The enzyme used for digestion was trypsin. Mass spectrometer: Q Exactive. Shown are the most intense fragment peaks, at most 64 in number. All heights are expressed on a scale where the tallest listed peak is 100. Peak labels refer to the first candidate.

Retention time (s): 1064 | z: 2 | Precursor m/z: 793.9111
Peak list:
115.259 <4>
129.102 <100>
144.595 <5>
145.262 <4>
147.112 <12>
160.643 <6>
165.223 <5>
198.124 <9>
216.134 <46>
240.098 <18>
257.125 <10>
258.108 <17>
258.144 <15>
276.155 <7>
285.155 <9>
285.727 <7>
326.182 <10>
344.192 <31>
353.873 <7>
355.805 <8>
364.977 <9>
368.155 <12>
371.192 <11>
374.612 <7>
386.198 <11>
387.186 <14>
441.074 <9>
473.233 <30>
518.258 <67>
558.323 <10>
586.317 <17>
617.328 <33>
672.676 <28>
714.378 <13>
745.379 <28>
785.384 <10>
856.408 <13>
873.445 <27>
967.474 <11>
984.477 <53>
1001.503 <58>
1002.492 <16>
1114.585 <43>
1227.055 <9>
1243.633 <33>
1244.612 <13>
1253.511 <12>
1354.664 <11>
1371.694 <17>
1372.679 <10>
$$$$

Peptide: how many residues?
Residues: 13.

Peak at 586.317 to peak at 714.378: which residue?
Delta = 128.061; match: glutamine (Q) (residue mass 128.059).

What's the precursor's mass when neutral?
A neutral mass of 1585.808 Da follows from (m/z − 1.00728) × 2.

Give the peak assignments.
y1 +K = 147.112; y2 +E = 276.155; y4 +NQ = 518.258; y5 +V = 617.328; y6 +Q = 745.379; y7 +Q = 873.445; y8 +Q = 1001.503; y9 +I = 1114.585; y10 +E = 1243.633; y11 +Q = 1371.694; b2 +SK = 216.134; b3 +Q = 344.192; b4 +E = 473.233; b5 +I = 586.317; b6 +Q = 714.378; y1-H2O = 129.102; y2-H2O = 258.144; y3-H2O = 386.198; y3-NH3 = 387.186; y7-NH3 = 856.408; y8-NH3 = 984.477; y11-NH3 = 1354.664; b2-H2O = 198.124; b3-H2O = 326.182; a5 = 558.323; parent-NH3^2 = 785.384; internal-QE-H2O = 240.098; internal-QQ = 257.125; internal-QE = 258.108; internal-QEI = 371.192

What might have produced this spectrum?
SKQEIQQQVNQEK (prob. 99%)

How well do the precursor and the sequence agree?
The deviation from the calculated m/z of 793.9103 is +1.0 ppm.

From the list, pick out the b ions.
b2, b3, b4, b5 and b6.

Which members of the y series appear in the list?
y1, y2, y4, y5, y6, y7, y8, y9, y10 and y11.

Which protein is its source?
EPS15 (MEDL_4772, A0A8S3PZB6), residues 536 to 548.